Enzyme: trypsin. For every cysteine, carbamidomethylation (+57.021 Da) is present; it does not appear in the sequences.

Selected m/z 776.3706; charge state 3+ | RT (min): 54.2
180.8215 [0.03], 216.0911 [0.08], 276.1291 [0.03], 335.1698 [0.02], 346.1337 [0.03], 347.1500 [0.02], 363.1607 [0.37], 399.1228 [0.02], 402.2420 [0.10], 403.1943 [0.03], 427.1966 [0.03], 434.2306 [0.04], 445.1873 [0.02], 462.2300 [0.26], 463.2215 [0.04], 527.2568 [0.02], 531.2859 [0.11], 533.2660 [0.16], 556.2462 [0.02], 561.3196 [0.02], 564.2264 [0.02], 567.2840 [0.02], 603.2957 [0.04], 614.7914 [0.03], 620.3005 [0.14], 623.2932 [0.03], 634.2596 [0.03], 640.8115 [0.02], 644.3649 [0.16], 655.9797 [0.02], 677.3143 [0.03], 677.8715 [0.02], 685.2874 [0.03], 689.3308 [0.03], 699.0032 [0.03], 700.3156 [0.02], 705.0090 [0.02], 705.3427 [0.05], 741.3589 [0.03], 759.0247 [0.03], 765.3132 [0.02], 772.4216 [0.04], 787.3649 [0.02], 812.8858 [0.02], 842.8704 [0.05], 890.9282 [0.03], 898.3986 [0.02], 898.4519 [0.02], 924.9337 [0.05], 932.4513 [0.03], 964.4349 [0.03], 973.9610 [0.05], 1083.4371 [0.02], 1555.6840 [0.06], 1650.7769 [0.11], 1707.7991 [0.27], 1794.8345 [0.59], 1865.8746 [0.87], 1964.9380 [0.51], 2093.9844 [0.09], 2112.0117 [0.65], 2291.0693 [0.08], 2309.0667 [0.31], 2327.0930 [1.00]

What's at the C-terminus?
That is arginine (R).

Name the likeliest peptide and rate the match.
SQFVASGNFDKVDCQIEGLGR
Conf.: firm, 99%
Not ruled out: nothing close

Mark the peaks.
2327.0930: precursor | 1865.8746: y17 | 2112.0117: y19 | 1794.8345: y16 | 1964.9380: y18 | 363.1607: b3 | 1707.7991: y15 | 462.2300: b4 | 533.2660: b5 | 644.3649: y6 | 620.3005: b6 | 531.2859: y5 | 1650.7769: y14 | 402.2420: y4 | 2093.9844: y19-18 | 1555.6840: b14 | 924.9337: y17-17^2+ | 973.9610: y18-18^2+ | 772.4216: y7 | 346.1337: b3-17 | 689.3308: b13-18^2+ | 932.4513: y8 | 677.3143: b7 | 640.8115: b12^2+ | 335.1698: a3

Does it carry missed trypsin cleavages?
Yes; the enzyme missed 1, after K11.